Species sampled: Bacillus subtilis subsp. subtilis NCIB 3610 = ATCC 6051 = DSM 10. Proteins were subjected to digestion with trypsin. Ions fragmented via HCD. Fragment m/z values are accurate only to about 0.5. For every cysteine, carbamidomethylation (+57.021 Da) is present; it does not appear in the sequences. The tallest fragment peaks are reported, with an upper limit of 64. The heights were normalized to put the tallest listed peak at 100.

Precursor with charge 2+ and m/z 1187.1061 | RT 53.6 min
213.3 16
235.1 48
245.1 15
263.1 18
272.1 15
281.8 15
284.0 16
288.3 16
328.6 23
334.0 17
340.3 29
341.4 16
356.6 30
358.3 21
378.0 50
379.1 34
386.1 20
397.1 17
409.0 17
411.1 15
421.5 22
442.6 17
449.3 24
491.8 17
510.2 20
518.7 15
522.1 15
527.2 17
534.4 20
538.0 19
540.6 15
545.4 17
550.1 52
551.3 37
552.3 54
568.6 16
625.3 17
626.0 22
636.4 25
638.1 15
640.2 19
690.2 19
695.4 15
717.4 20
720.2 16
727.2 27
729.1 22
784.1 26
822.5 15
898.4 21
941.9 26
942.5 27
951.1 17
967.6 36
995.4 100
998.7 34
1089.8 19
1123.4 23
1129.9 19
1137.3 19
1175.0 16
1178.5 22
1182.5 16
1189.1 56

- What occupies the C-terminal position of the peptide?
  That is arginine (R).

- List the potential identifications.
  DFDLPELAVHLQPHGAVMIDR
Assignment confidence: very high

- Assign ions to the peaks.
  a2+ = 235.1, b2-H2O+ = 245.1, b2+ = 263.1, y2-H2O+ = 272.1, b3+ = 378.0, y3-NH3+ = 386.1, y4+ = 534.4, b6+ = 717.4, y8+ = 898.4, y9+ = 995.4, y18++ = 998.7, y10+ = 1123.4, b10+ = 1137.3

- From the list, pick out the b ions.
  b2, b3, b6 and b10.

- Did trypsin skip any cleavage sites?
  Count: 0.

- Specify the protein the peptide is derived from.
  Sporulation killing factor maturation protein SkfB (skfB, O31423), residues 8 to 28.